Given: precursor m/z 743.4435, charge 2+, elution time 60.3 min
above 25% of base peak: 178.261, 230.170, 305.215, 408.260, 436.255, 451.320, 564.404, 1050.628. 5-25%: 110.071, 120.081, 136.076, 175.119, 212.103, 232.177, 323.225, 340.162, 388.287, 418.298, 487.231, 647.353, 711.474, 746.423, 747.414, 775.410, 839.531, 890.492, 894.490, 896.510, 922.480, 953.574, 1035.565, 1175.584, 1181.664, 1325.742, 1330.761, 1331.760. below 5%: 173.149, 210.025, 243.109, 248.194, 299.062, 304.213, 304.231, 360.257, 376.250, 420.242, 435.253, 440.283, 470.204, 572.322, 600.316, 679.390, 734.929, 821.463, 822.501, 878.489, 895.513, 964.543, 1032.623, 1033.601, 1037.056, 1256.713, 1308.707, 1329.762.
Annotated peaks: 451.320 -> y1 | 564.404 -> y2 | 711.474 -> y3 | 839.531 -> y4 | 953.574 -> y5 | 1050.628 -> y6 | 436.255 -> b1 | 647.353 -> b3 | 775.410 -> b4 | 922.480 -> b5 | 1035.565 -> b6 | 822.501 -> y4-NH3 | 1033.601 -> y6-NH3 | 408.260 -> a1 | 747.414 -> a4 | 894.490 -> a5 | 734.929 -> p-NH3²⁺ | 212.103 -> PN internal | 243.109 -> NQ internal | 340.162 -> PNQ internal | 487.231 -> PNQF internal | 600.316 -> PNQFL internal | 120.081 -> F immonium | 305.215 -> cleaved tag
Top hit: [TMTpro]-MPNQFLK[TMTpro] - very high, 99%
Molecular formula: C56[13C]14H114N12[15N]4O16S; Share of listed intensity explained: 62%; Backbone bonds with an ion: 6 of 6; Measured neutral mass: 1484.872 Da; Order not shown by the fragments: none

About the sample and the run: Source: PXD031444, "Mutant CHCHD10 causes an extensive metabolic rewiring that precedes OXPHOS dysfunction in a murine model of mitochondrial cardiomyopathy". The specimen is from Mus musculus. Conditions of this sample: material: heart. The proteins had been digested by trypsin. Acquired on Orbitrap Fusion Lumos with HCD.